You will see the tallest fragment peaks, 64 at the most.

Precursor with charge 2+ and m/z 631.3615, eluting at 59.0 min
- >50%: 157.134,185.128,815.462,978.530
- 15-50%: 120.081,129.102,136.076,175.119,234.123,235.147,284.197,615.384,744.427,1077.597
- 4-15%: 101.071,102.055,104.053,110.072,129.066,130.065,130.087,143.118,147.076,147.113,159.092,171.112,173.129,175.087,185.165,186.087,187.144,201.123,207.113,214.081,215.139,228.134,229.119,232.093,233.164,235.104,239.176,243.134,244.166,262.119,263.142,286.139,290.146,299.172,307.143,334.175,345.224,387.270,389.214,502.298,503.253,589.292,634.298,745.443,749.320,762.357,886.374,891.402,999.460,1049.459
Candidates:
1. ALVYAELDLVR [confident]
Monoisotopic mass: 1260.7078 Da
Precursor mass error: +0.5 ppm
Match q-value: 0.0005
Source protein: Ig-like domain-containing protein (PSYICH_LOCUS14479, A0A9P0D8U2)
Order not shown by the fragments: A1-L2, L9-V10
What each peak is: {"175.119": "y1", "387.270": "y3", "502.298": "y4", "615.384": "y5", "744.427": "y6", "815.462": "y7", "978.530": "y8", "1077.597": "y9", "185.128": "b2", "284.197": "b3", "157.134": "a2", "201.123": "int LD-CO", "215.139": "int EL-CO", "229.119": "int LD", "243.134": "int EL", "334.175": "int VYA", "102.055": "imm. E", "136.076": "imm. Y"}

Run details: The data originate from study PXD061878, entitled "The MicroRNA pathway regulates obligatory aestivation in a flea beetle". The material is from Psylliodes chrysocephalus. Sample details: material: whole body, adult females (pool of 4). Digestion enzyme: trypsin. Which instrument and fragmentation? Q Exactive and HCD.